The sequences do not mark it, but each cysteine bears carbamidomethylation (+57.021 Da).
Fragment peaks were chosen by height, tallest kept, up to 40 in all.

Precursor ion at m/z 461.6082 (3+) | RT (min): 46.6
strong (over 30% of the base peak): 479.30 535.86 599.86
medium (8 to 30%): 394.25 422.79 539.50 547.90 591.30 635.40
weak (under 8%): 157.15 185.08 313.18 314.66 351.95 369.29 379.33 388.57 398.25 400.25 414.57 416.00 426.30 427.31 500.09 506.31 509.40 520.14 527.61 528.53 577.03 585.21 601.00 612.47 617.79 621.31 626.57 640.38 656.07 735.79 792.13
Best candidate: LAQLLSEVPTRR
Probability: 0.99
Molecular formula: C60H107N19O18
Bonds covered: 6 of 11
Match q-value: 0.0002
Neutral mass: 1381.803 Da
Peak assignments:
* 185.08 = b2
* 379.33 = y6 2+
* 394.25 = y10-H2O 3+
* 422.79 = y7 2+
* 426.30 = b4
* 479.30 = y8 2+
* 535.86 = y9 2+
* 539.50 = b5
* 591.30 = y10-NH3 2+ or y10-H2O 2+
* 599.86 = y10 2+
* 635.40 = y11 2+

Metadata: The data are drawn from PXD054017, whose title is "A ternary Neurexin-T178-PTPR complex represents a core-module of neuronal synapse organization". Organisms in this study: Mus musculus and Rattus norvegicus. Sample conditions: material: brain membrane fraction; treatment: affinity purification with anti-NRX1A; method: Orbitrap Elite, CID top10. The protease used was trypsin. The data were collected using CID fragmentation. Fragment tolerance: 0.5 m/z.